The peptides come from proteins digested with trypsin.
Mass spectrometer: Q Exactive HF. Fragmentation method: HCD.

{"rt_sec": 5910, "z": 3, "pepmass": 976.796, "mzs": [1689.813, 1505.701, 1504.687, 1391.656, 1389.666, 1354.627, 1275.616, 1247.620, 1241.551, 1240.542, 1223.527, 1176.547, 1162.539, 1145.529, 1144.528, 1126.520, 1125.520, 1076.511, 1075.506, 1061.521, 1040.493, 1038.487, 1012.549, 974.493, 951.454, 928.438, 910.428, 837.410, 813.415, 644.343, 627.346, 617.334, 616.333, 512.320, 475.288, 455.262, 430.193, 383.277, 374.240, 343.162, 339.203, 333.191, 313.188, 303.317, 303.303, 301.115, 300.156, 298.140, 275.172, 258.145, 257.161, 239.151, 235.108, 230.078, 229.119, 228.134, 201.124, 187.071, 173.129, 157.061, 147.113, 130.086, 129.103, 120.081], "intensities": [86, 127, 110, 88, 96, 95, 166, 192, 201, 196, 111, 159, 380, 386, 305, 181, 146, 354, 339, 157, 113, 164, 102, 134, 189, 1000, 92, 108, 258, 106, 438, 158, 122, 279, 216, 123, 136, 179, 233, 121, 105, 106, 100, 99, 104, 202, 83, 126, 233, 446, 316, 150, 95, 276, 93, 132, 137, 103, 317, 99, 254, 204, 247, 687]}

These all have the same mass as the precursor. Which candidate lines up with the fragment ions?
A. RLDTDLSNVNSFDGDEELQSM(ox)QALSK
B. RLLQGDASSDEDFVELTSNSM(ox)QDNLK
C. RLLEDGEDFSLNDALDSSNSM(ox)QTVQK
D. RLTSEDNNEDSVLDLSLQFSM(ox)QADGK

C, peptide RLLEDGEDFSLNDALDSSNSM(ox)QTVQK. Match counts for b and y ions: 1 for A, 4 for B, 19 for C and 2 for D.

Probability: 0.99
Peaks accounted for:
y1 +K: 147.11
y2 +Q: 275.17
y3 +V: 374.24
y4 +T: 475.29
y7 +SM(ox)Q: 837.41
y8 +N: 951.45
y9 +S: 1038.49
y10 +S: 1125.52
y11 +D: 1240.54
b3 +RLL: 383.28
b4 +E: 512.32
b5 +D: 627.35
b7 +GE: 813.42
b8 +D: 928.44
b9 +F: 1075.51
b10 +S: 1162.54
b11 +L: 1275.62
b12 +N: 1389.67
b13 +D: 1504.69
y1-H2O: 129.10
y1-NH3: 130.09
y2-H2O: 257.16
y2-NH3: 258.15
y9-CH4SO: 974.49
y10-CH4SO: 1061.52
y11-CH4SO: 1176.55
y11-NH3: 1223.53
b8-H2O: 910.43
b10-H2O: 1144.53
a11: 1247.62
int(SL-CO): 173.13
int(GE): 187.07
int(SL): 201.12
int(LN): 228.13
int(LD): 229.12
int(ND): 230.08
int(FS): 235.11
int(DAL): 300.16
int(NDA): 301.12
int(LND): 343.16
int(SLND): 430.19
immonium F: 120.08
b9 isotope: 1076.51
y10 isotope: 1126.52
b10-H2O isotope: 1145.53
y11 isotope: 1241.55
b13 isotope: 1505.70